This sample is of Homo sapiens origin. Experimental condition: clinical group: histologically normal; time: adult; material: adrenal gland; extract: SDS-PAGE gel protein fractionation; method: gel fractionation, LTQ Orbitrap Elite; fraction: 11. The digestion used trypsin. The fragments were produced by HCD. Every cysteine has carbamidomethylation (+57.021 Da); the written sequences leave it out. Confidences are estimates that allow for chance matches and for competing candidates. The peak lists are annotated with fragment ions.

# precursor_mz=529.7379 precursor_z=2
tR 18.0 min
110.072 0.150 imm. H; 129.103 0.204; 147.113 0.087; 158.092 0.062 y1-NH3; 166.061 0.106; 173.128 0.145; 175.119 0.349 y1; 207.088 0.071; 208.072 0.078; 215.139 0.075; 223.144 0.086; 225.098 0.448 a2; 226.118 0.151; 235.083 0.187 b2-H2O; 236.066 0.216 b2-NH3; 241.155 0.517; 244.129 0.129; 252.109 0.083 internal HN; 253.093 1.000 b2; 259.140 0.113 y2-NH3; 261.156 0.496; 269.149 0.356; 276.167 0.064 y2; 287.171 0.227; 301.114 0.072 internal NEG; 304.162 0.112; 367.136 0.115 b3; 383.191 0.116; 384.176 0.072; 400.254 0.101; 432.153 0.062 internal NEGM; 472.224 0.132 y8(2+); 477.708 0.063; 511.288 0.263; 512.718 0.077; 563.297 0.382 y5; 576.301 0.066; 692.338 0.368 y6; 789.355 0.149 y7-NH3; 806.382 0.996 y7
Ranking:
1) N(deam)HNEGMVTR [0.99]
PTMs: deamidation on N1
Chemical formula: C41H67N15O16S
Calculated mass: 1057.4611 Da
Bond coverage: 6 of 8
Protein: Secretogranin-1 (CHGB, P05060)
Species: Homo sapiens
Measured neutral mass: 1057.461 Da
Residues the ladder does not order: G5-V7